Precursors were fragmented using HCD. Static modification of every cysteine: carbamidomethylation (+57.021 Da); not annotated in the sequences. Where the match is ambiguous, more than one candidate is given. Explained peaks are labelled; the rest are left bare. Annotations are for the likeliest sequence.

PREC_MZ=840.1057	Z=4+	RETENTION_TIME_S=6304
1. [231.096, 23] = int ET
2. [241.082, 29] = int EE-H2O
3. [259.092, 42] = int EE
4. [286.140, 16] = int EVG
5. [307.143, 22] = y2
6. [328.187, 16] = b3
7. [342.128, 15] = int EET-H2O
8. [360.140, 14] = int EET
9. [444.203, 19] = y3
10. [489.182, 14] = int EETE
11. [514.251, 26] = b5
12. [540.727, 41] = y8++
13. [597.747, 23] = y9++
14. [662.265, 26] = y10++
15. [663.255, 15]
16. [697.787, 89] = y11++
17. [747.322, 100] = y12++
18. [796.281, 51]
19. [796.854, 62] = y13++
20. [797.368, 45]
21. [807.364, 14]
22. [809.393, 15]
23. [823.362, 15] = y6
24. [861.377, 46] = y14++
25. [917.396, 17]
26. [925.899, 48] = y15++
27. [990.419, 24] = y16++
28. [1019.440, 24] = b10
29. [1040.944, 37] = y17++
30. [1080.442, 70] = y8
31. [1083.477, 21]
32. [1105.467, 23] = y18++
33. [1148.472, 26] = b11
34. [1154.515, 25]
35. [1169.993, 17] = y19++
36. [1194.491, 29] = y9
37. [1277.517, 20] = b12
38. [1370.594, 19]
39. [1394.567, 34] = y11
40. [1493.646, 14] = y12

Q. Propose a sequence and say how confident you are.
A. VEVGEFDDGAEETEEEVVAENPCQNHHCK
How sure: almost certain
Alternatives: -